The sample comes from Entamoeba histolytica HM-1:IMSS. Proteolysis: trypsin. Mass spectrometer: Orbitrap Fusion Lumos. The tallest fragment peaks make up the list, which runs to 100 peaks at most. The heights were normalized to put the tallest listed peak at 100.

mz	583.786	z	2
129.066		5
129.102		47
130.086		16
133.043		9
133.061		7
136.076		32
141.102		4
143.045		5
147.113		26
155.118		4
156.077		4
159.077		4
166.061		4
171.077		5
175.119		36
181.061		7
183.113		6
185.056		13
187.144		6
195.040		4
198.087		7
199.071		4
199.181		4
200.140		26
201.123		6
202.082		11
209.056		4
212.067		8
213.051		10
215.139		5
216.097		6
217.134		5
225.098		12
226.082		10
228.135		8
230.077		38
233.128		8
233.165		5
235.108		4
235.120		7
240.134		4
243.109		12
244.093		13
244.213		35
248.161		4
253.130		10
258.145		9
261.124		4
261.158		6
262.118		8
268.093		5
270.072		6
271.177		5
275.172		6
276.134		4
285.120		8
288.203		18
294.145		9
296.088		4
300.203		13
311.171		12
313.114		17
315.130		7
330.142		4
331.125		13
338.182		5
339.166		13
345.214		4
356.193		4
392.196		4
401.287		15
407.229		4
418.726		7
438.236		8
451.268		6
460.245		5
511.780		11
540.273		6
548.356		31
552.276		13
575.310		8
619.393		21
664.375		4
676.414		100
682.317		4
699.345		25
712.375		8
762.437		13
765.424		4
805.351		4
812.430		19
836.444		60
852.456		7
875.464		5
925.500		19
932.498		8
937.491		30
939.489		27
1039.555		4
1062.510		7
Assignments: 175.119 -> y(1) +R, 288.203 -> y(2) +I, 401.287 -> y(3) +I, 548.356 -> y(4) +F, 619.393 -> y(5) +A, 676.414 -> y(6) +G, 836.444 -> y(7) +C(cam), 418.726 -> y(7)^2, 937.491 -> y(8) +T, 230.077 -> b(2) +DN, 331.125 -> b(3) +T, 271.177 -> y(2)-17, 460.245 -> y(8)-18^2, 212.067 -> b(2)-18, 213.051 -> b(2)-17, 313.114 -> b(3)-18, 202.082 -> a(2), 276.134 -> int. GAF, 133.043 -> C(cam) immonium
Best candidate: DNTC(cam)GAFIIR
Estimated confidence: 99%
Other possibilities: none
Share of listed intensity explained: 37%
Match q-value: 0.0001
From protein: Peptidase C1A papain C-terminal domain-containing protein (EHI_127030, C4LWX8)